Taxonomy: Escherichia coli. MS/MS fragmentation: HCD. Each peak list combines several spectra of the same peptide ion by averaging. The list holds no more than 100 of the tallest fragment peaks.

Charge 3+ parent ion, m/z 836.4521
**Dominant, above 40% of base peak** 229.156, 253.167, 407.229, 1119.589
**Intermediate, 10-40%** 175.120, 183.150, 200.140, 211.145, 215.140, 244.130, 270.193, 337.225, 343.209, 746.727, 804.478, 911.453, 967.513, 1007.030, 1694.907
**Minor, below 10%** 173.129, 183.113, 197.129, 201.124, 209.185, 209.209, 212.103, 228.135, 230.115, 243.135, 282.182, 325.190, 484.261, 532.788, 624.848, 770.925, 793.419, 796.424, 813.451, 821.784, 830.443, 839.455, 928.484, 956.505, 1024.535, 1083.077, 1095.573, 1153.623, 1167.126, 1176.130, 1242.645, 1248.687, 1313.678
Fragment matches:
y_1 +R 175.12
y_3 +PA 343.21
y_6 +WQR 813.45
y_6++ 407.23
y_7 +D 928.48
y_13++ 770.93
y_16++ +GWQ 956.51
y_17++ +T 1007.03
y_19++ +PQ 1119.59
y_19+++ 746.73
b_2 +LR 270.19
b_7 839.46
b_8 +Q 967.51
b_8++ 484.26
b_9++ +P 532.79
b_11 +LA 1248.69
b_11++ 624.85
b_15 1694.91
b_18++ +WQR 1083.08
b_20++ +PA 1167.13
y_6-NH3 796.42
y_7-NH3 911.45
y_8-NH3 1024.54
y_9-NH3 1095.57
y_10-NH3 1242.65
y_11-NH3 1313.68
b_2-NH3 253.17
int. PL-CO 183.15
int. PL 211.15
int. QT-H2O 212.10
int. QT 230.12
int. PLA 282.18
Matches:
  LRPQTGWQPLAFALDWQRPAR - 99%
Modifications: none
Formula: C116H175N35O28
Calculated mass: 2506.3346 Da
Intensity explained: 72%
Protein: Respiratory nitrate reductase 1 alpha chain (narG, P09152)
Residues: 584-604